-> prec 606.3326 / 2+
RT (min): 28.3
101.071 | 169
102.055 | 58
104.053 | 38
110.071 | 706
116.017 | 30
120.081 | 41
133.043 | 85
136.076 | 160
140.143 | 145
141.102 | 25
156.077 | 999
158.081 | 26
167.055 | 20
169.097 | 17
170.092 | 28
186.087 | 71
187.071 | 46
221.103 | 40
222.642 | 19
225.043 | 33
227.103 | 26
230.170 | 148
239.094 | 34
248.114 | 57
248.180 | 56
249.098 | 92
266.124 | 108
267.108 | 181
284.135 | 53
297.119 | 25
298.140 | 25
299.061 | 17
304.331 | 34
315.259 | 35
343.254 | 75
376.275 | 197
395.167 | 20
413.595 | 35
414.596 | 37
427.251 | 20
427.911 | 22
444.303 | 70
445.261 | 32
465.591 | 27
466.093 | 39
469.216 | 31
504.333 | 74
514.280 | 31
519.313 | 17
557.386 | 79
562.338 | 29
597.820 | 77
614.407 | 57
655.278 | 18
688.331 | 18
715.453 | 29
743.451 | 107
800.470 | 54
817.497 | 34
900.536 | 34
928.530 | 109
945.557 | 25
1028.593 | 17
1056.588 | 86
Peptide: (tmt)-LTIGEGQQH
Match confidence: 99%
Error: -0.2 ppm | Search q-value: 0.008 | Taxon: Homo sapiens | Termini: one end was not made by the enzyme
Assigned peaks:
| m/z | ion |
|---|---|
| 101.071 | Imm-Q |
| 102.055 | Imm-E |
| 110.071 | Imm-H |
| 156.077 | y1 |
| 186.087 | GQ internal |
| 187.071 | GE internal |
| 230.170 | tag ion |
| 266.124 | y2-H2O |
| 267.108 | y2-NH3 |
| 284.135 | y2 |
| 315.259 | a1 |
| 343.254 | b1 |
| 395.167 | y3-NH3 |
| 444.303 | b2 |
| 469.216 | y4 |
| 557.386 | b3 |
| 597.820 | p-NH3^2 |
| 614.407 | b4 |
| 655.278 | y6 |
| 715.453 | a5 |
| 743.451 | b5 |
| 800.470 | b6 |
| 900.536 | a7 |
| 928.530 | b7 |
| 1028.593 | a8 |
| 1056.588 | b8 |

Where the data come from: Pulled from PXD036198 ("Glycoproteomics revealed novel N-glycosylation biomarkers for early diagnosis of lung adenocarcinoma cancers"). The sample comes from Homo sapiens. The study asked whether plasma protein N-glycosylation sites can serve as biomarkers for early diagnosis of lung adenocarcinoma. Plasma from stage I lung adenocarcinoma patients and healthy controls was TMT-labelled, enriched for N-glycopeptides and analysed by LC-MS/MS. Only a few fraction runs of one multiplexed set are deposited here. The sample: material: blood plasma; extract: HILIC-enriched N-glycopeptides, deglycosylated with PNGase F; mixed groups: stage I lung adenocarcinoma and healthy controls. Enzymatic digestion was performed using trypsin. Mass spectrometer Q Exactive HF, fragmentation HCD.